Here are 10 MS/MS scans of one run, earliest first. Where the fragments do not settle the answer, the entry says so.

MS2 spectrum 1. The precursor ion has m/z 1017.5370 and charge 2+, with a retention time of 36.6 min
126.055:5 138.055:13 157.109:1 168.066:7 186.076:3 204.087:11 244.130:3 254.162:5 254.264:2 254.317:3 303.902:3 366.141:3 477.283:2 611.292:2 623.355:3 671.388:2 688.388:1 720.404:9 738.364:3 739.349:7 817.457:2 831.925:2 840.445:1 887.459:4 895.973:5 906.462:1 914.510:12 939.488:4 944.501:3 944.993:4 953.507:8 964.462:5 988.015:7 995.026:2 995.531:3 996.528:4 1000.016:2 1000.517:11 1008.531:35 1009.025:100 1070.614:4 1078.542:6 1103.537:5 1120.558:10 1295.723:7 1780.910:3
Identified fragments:
244.13: y_2
254.16: b_2
477.28: internal PPPGK
611.29: b_6
623.36: y_6
720.40: y_7
739.35: b_7
817.46: y_8
831.93: b_16(2+)
887.46: b_17-17(2+)
895.97: b_17(2+)
914.51: y_9
939.49: y_18(2+)
944.50: b_18(2+)
964.46: b_9
1008.53: p-18(2+)
1009.03: p-17(2+)
1070.61: y_10
1103.54: b_10-17
1120.56: b_10
1295.72: y_12
1780.91: y_17
Proposed sequence: RPQ(deam)GGNQPQRPPPPPGKPQ, 70% or RPQGGN(deam)QPQRPPPPPGKPQ, 20%
The peaks do not settle the modification site.
Source protein: Basic salivary proline-rich protein 4 (PRB4, P10163)
Residues: 40-58
Taxon: Homo sapiens

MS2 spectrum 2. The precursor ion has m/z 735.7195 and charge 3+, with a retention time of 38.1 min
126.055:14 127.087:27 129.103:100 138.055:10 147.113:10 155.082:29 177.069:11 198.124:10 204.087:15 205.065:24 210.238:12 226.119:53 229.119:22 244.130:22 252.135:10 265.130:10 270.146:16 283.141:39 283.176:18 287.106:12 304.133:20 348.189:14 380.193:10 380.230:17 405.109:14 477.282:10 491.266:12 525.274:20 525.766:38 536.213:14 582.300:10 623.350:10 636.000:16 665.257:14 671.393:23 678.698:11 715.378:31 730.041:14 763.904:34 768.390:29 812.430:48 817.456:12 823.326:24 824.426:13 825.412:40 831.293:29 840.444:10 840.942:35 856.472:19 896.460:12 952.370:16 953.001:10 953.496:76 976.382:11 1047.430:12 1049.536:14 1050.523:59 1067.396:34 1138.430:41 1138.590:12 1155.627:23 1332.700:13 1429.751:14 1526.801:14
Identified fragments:
127.09: internal GP-28
129.10: y_1-18
147.11: y_1
155.08: internal GP
198.12: internal PQ-28
226.12: internal PQ
252.14: internal GPP
283.14: b_3-17
283.18: internal PGK
348.19: y_4
380.19: b_4-17
380.23: internal PPGK
477.28: internal PPPGK
525.27: b_5
525.77: y_11(2+)
582.30: b_6
636.00: y_20(3+)
678.70: y_21(3+)
715.38: y_15(2+)
730.04: p-17(3+)
763.90: y_16(2+)
768.39: y_8
812.43: y_17(2+)
825.41: y_9
840.94: y_18(2+)
896.46: y_19-17(2+)
953.50: y_20(2+)
1050.52: y_11
1155.63: b_12
1332.70: y_14
1429.75: y_15
1526.80: y_16
Proposed sequence: GNKPQGPPPPGKPQGPPPQ(deam)GGSK, 98%
Formula: C97H153N29O30
Theoretical neutral mass: 2204.1338 Da
Source protein: Basic salivary proline-rich protein 2 (PRB2, P02812)
Taxon: Homo sapiens

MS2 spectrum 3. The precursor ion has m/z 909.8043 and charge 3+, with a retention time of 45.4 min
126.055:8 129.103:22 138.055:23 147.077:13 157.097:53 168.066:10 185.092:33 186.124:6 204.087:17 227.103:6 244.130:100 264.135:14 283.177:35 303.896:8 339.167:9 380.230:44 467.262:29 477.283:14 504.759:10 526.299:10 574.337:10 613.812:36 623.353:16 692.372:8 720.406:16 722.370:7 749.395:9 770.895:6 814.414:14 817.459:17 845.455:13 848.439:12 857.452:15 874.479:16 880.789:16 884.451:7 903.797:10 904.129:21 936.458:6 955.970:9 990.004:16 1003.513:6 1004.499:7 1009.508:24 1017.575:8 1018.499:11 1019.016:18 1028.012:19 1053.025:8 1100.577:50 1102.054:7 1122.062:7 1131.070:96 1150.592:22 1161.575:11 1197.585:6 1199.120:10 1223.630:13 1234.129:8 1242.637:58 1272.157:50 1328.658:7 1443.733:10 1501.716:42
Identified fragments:
147.08: y_1
157.10: a_2
185.09: b_2
186.12: internal GK
227.10: y_2-17
244.13: y_2
264.14: b_3-18
283.18: internal PGK
339.17: b_4
380.23: internal PPGK
467.26: b_5
477.28: internal PPGKP
526.30: y_5
574.34: internal PPPPGK
623.35: y_6
692.37: b_7
720.41: y_7
749.40: b_8
814.41: b_16(2+)
817.46: y_8
848.44: y_25(3+)
857.45: y_9-17
874.48: y_9
880.79: y_26(3+)
903.80: p-18(3+)
904.13: p-17(3+)
955.97: b_19(2+)
990.00: y_19(2+)
1003.51: y_10
1004.50: b_20(2+)
1009.51: y_20-18(2+)
1053.03: b_21(2+)
1100.58: y_11
1122.06: y_22-18(2+)
1131.07: y_22(2+)
1223.63: y_24(2+)
1234.13: b_25-17(2+)
1242.64: b_25(2+)
1272.16: y_25(2+)
1328.66: b_13
Proposed sequence: SPPGKPQGPPQQEGNKPQ(deam)GPPPPGKPQ, 99%
Formula: C120H187N35O38
Theoretical neutral mass: 2726.3776 Da
Source protein: Basic salivary proline-rich protein 4 (PRB4, P10163)
Residues: 241-267
Taxon: Homo sapiens

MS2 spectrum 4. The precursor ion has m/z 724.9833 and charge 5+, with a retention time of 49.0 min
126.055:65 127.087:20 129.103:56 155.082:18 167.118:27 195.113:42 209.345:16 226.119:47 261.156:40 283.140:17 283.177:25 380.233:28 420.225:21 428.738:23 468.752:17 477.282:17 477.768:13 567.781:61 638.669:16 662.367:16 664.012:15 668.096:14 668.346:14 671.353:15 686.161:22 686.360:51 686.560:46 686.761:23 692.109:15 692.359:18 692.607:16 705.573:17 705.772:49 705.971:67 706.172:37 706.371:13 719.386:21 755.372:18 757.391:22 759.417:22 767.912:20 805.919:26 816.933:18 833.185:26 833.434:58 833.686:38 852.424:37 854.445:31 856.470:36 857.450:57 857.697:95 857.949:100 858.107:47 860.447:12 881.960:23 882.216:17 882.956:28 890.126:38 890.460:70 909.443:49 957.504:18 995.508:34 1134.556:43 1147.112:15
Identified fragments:
129.10: y_1-18
167.12: a_2
195.11: b_2
261.16: y_2
283.14: internal PQG
283.18: internal PGK
380.23: internal PPGK
420.23: b_9-17(2+)
428.74: b_9(2+)
468.75: b_10-17(2+)
477.28: internal PPPGK
567.78: y_11(2+)
638.67: b_20(3+)
664.01: y_20(3+)
686.16: y_35(5+)
686.36: b_15-18(2+)
705.57: y_36(5+)
705.77: y_36(5+) M+1
705.97: y_36(5+) M+2
706.17: y_36(5+) M+3
755.37: y_7
757.39: y_15(2+)
805.92: y_16(2+)
852.42: y_8
854.45: y_17(2+)
856.47: b_9
882.96: y_18(2+)
890.13: y_27(3+)
890.46: y_27(3+) M+1
909.44: y_9
957.50: b_20(2+)
995.51: y_20(2+)
1134.56: y_11
Proposed sequence: PPPPGKPQGPPPQGGNKPQGPPPPGKPQGPPPQGDNK, 90%
Formula: C162H250N48O47
Theoretical neutral mass: 3619.8648 Da
Source protein: Basic salivary proline-rich protein 2 (PRB2, P02812)
Taxon: Homo sapiens

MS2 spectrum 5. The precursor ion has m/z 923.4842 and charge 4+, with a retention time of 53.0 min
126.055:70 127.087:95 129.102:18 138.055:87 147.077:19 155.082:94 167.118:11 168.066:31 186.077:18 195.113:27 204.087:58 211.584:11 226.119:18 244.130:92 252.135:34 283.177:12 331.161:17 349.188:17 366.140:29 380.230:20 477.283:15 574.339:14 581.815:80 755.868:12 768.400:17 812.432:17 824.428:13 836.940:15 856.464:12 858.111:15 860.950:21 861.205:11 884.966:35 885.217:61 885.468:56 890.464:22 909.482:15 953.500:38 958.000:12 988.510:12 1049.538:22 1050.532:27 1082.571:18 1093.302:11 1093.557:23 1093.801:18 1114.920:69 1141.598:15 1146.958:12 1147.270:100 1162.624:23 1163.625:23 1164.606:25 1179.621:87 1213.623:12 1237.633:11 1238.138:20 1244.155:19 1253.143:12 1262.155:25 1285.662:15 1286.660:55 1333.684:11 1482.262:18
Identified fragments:
127.09: a_2
129.10: y_1-18
155.08: b_2
252.14: b_3
283.18: internal PGK
331.16: y_4-17
349.19: b_4
380.23: internal PPGK
477.28: internal PPPGK
574.34: internal PPPPGK
812.43: y_17(2+)
824.43: y_9
884.97: b_19-17(2+)
885.47: b_19-17(2+) M+1
953.50: y_20(2+)
988.51: y_31(3+)
1050.53: y_11
1082.57: y_34(3+)
1114.92: y_35(3+)
1147.27: y_36(3+)
1179.62: y_37(3+)
1482.26: y_31(2+)
Proposed sequence: GPPPPPGKPQGPPPQGGNKPQGPPPPGKPQ(deam)GPPPQGGSK, 65% or GPPPPPGKPQGPPPQGGNKPQGPPPPGKPQGPPPQ(deam)GGSK, 10% or GPPPPPGKPQGPPPQGGNKPQ(deam)GPPPPGKPQGPPPQGGSK, 10%
The peaks do not settle the modification site.
Source protein: Basic salivary proline-rich protein 2 (PRB2, P02812)
Taxon: Homo sapiens

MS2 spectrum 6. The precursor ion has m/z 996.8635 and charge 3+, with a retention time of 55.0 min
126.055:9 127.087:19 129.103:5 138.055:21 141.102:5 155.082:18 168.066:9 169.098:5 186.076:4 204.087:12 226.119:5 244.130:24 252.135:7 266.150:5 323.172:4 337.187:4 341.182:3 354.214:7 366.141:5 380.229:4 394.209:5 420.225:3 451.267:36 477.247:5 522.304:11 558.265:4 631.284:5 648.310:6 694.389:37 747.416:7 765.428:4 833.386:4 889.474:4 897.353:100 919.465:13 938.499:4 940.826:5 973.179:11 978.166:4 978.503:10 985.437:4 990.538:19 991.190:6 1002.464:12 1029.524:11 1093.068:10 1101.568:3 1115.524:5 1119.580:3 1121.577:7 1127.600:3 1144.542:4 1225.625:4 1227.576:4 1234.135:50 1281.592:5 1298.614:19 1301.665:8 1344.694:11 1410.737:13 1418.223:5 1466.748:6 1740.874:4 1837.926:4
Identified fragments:
141.10: a_2
169.10: b_2
226.12: y_2-18
244.13: y_2
252.14: internal GPP
266.15: b_3
323.17: y_3-18
337.19: b_4
341.18: y_3
354.21: internal KPQ
394.21: b_5
420.23: internal PPPQ
451.27: internal PPAGK
477.25: internal PQGPP
522.30: b_6
747.42: b_8
940.83: y_28(3+)
973.18: y_29(3+)
991.19: p-17(3+)
1093.07: y_21(2+)
1121.58: y_22(2+)
1225.63: y_24-17(2+)
1234.14: y_24(2+)
1301.67: y_12
1410.74: y_28(2+)
Proposed sequence: APPAGKPQGPPPPPQGGRPPRPAQGQQ(deam)PPQ, 30% or APPAGKPQGPPPPPQGGRPPRPAQGQ(deam)QPPQ, 30% or APPAGKPQGPPPPPQGGRPPRPAQ(deam)GQQPPQ, 25%
The peaks do not settle the modification site.
Source protein: Basic salivary proline-rich protein 4 (PRB4, P10163)
Residues: 281-310
Taxon: Homo sapiens

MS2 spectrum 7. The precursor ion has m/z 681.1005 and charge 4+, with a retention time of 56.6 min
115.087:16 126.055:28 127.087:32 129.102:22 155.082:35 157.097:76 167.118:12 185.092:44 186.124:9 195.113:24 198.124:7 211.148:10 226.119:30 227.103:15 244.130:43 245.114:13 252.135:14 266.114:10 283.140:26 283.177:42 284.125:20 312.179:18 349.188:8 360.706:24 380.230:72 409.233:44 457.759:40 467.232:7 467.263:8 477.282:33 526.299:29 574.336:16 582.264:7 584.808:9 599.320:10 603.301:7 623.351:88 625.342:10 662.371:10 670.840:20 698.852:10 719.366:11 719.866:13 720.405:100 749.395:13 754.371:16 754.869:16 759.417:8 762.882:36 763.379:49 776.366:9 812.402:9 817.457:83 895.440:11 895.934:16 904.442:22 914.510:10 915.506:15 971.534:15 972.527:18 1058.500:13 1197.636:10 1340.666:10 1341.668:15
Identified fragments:
127.09: internal PG-28
155.08: internal PG
157.10: a_2
167.12: internal PP-28
185.09: b_2
186.12: internal GK
195.11: internal PP
226.12: y_2-18
227.10: y_2-17
244.13: y_2
252.14: internal PPG
283.14: internal PQG
283.18: internal PGK
284.13: internal PQ(deam)G
312.18: y_6(2+)
349.19: internal GPPP
360.71: y_7(2+)
380.23: internal PPGK
409.23: y_8(2+)
457.76: y_9(2+)
467.26: b_5
477.28: internal PPGKP
526.30: y_5
574.34: internal PPPPGK
582.26: internal PQGGNQ
584.81: b_12(2+)
599.32: y_12(2+)
623.35: y_6
698.85: b_15(2+)
720.41: y_7
749.40: b_8
754.37: b_16-17(2+)
754.87: b_16-17(2+) M+1
762.88: b_16(2+)
763.38: b_16(2+) M+1
817.46: y_8
895.44: b_19-18(2+)
895.93: b_19-17(2+)
904.44: b_19(2+)
914.51: y_9
971.53: y_10
1197.64: y_12
Proposed sequence: SPPGKPQGPPPQGGNQPQ(deam)GPPPPPGKPQ, 85%
Formula: C121H185N35O37
Theoretical neutral mass: 2720.3671 Da

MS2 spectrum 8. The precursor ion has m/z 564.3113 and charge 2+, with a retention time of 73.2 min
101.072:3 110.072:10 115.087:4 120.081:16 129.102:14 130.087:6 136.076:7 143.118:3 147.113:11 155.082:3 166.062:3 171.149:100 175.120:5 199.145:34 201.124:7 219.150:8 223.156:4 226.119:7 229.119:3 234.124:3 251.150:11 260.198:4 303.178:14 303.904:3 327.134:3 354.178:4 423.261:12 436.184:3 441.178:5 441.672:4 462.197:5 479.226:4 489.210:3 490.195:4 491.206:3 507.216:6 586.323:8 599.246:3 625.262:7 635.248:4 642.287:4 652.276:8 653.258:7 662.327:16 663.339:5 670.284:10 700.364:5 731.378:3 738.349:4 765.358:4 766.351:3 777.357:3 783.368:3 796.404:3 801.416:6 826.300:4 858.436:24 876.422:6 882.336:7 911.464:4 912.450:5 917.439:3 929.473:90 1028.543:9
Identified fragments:
129.10: y_1-18
130.09: y_1-17
136.08: Y immonium
147.11: y_1
171.15: a_2
199.15: b_2
260.20: y_2
327.13: internal YY
423.26: y_3
436.18: internal GTNY
441.18: internal NYY
586.32: y_4
700.36: y_5
801.42: y_6
858.44: y_7
911.46: y_8-18
912.45: y_8-17
929.47: y_8
1028.54: y_9
Proposed sequence: VVAGTNYYIK, 99%
Formula: C53H82N12O15
Theoretical neutral mass: 1126.6023 Da
Source protein: Cystatin-A (CSTA, P01040)
Residues: 47-56
Taxon: Homo sapiens

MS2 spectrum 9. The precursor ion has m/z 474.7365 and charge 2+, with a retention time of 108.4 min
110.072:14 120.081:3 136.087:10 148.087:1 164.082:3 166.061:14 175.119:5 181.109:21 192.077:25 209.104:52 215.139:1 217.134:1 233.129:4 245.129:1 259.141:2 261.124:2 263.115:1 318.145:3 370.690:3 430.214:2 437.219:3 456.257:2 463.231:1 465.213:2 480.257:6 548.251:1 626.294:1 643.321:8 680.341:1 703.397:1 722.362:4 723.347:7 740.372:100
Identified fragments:
110.07: H immonium
120.08: F immonium
175.12: y_1
181.11: a_2
209.10: b_2
233.13: internal PY-28
259.14: y_2-17
261.12: internal PY
318.15: internal PYG
370.69: y_6(2+)
430.21: y_7-18(2+)
463.23: y_4-17
465.21: internal PYGF
480.26: y_4
626.29: y_5-17
643.32: y_5
722.36: y_6-18
723.35: y_6-17
740.37: y_6
Proposed sequence: AHPYGFTR, 90%
Formula: C44H61N13O11
Theoretical neutral mass: 947.4613 Da

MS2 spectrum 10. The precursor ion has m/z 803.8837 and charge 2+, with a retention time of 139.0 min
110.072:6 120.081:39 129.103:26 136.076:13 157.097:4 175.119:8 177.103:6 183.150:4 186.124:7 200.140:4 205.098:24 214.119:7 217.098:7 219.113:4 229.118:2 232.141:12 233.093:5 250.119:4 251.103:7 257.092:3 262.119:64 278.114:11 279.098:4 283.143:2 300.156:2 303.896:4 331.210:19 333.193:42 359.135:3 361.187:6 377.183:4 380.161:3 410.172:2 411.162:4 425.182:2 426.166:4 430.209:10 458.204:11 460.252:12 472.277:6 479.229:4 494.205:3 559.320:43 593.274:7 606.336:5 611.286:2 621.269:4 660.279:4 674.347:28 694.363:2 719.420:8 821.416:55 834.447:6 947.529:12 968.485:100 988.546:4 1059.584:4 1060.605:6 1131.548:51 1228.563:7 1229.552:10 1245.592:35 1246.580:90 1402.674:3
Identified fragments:
120.08: F immonium
129.10: internal GV-28
136.08: Y immonium
157.10: internal GV
175.12: y_1
177.10: a_2
205.10: b_2
214.12: internal GGV
229.12: internal VE
232.14: y_2
251.10: internal N(deam)Y-28
262.12: b_3
279.10: internal N(deam)Y
331.21: y_3
333.19: a_4
361.19: b_4
410.17: internal FFD
426.17: internal N(deam)YF
458.20: b_5-18
460.25: y_4
559.32: y_5
621.27: b_6-18
674.35: y_6
821.42: y_7
968.49: y_8
1131.55: y_9
1228.56: y_10-18
1229.55: y_10-17
1246.58: y_10
1402.67: y_12
Proposed sequence: FGGVN(deam)YFFDVEVGR, 99%
Formula: C76H103N17O22
Theoretical neutral mass: 1605.7464 Da
Source protein: Cystatin-S (CST4, P01036)
Residues: 78-91
Taxon: Homo sapiens

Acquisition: Species sampled: Homo sapiens. Precursors were fragmented using HCD.